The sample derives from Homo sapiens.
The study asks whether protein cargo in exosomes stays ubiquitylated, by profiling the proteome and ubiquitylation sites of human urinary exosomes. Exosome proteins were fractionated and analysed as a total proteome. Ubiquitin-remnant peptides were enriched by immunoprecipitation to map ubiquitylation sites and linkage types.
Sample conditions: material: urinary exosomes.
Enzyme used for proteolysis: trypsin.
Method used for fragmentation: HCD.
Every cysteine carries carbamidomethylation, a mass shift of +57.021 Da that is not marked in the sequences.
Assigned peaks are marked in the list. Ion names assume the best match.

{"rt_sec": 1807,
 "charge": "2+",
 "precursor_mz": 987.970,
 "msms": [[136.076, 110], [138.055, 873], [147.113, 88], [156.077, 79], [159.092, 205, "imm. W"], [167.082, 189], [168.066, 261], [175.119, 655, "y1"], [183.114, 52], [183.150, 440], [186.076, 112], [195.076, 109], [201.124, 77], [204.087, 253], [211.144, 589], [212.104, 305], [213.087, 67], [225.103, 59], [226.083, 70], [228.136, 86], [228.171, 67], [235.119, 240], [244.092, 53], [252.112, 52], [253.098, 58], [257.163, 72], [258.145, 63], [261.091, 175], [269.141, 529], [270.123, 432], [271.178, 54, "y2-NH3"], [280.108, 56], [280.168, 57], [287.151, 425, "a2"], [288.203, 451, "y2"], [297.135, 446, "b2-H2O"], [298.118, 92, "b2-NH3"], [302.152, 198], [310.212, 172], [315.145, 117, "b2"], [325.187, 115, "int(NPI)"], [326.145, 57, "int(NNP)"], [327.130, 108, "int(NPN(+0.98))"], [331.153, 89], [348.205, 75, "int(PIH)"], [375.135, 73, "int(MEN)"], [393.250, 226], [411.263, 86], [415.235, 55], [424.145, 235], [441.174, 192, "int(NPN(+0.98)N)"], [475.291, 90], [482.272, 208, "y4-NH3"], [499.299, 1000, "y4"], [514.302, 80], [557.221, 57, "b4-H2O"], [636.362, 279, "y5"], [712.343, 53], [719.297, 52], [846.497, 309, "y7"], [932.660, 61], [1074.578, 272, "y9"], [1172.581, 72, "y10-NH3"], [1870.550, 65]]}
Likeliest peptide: QWMENPN(+0.98)NNPIHPNLR - 85%
Mods: deamidation on N7
Intensity explained: 42%
Cleavages seen: 7 of 15
Order taken from the database: Q1-W2, M3-N7, P10-I11, P13-N14